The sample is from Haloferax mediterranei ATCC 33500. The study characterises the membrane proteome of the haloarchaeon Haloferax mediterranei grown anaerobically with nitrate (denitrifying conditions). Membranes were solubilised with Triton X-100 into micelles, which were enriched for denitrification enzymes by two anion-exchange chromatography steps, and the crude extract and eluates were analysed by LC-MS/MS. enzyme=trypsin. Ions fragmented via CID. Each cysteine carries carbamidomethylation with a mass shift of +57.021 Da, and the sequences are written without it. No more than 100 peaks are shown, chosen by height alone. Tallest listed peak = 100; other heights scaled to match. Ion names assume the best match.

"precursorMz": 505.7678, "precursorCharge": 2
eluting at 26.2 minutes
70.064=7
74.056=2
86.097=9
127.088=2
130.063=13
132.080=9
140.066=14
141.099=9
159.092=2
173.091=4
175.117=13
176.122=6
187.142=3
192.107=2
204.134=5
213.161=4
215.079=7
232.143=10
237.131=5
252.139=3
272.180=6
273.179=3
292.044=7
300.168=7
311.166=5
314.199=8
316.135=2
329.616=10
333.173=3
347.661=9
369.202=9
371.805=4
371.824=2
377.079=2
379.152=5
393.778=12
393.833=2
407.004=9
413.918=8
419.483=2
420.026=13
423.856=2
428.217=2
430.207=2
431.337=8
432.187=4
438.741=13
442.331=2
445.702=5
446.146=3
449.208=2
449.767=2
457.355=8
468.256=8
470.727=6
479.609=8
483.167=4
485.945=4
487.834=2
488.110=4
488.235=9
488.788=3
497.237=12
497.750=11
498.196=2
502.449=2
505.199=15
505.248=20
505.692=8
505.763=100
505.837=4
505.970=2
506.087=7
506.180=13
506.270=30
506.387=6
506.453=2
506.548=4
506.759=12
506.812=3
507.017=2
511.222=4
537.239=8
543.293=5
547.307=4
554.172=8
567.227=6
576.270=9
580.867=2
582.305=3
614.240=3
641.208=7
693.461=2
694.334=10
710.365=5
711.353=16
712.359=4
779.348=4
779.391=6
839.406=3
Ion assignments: immonium L/I 86.097; immonium W 159.092; y(1) 175.117; y(2) 232.143; a(2) 272.180; b(2) 300.168; y(6)-NH3(2+) 347.661; p-NH3(2+) 497.237; p(2+) 505.763; y(5) 582.305; y(6)-NH3 694.334; y(6) 711.353; y(6) isotope 712.359; b(6) 779.391
Putative peptide: LWENHVGR - likely
Observed mass: 1009.521 Da